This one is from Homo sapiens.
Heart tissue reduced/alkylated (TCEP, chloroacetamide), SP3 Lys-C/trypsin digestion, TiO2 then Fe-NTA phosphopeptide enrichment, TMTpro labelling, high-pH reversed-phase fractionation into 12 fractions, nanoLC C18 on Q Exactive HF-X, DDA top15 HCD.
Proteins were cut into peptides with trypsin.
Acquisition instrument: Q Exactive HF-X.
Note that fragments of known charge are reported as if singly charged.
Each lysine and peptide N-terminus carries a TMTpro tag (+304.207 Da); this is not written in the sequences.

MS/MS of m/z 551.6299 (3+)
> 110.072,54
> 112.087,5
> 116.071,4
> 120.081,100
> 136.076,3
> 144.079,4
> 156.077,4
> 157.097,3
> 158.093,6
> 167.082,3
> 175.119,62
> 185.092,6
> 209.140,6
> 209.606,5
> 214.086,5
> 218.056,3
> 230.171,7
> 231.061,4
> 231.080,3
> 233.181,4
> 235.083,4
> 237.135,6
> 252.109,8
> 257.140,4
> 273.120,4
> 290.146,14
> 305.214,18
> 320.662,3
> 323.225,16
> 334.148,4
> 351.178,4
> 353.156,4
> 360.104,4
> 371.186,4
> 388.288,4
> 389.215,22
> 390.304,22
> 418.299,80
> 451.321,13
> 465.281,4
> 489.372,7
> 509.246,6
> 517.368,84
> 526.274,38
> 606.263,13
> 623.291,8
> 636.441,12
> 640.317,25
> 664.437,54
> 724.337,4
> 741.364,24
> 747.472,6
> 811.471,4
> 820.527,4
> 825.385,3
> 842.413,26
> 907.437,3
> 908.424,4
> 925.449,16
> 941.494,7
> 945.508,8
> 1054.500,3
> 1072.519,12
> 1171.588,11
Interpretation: IVFM[+15.9949]TTNHVDR (99%)
Modified residues: oxidation on M4; Chemical formula: C66[13C]7H118N18[15N]2O21S; Calculated mass: 1651.8677 Da; Mass error: +0.1 ppm; Matched intensity: 83%; Bond coverage: 10 of 10; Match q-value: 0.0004; From protein: Mitochondrial chaperone BCS1 (BCS1L, Q9Y276); Residues whose order the peaks leave open: none
Marked peaks: 110.072 immonium H, 112.087 immonium R-NH3, 120.081 immonium F, 158.093 y1-NH3, 175.119 y1, 209.140 int HV-CO, 237.135 int HV, 252.109 int NH, 273.120 y2-NH3, 290.146 y2, 305.214 intact tag, 320.662 y5^2, 351.178 int NHV, 353.156 int TNH, 371.186 y6^2, 389.215 y3, 390.304 a1, 418.299 b1, 489.372 a2, 509.246 y4-NH3, 517.368 b2, 526.274 y4, 623.291 y5-NH3, 636.441 a3, 640.317 y5, 664.437 b3, 724.337 y6-NH3, 741.364 y6, 747.472 b4-CH4SO, 811.471 b4, 825.385 y7-NH3, 842.413 y7, 925.449 y8-CH4SO, 1072.519 y9-CH4SO, 1171.588 y10-CH4SO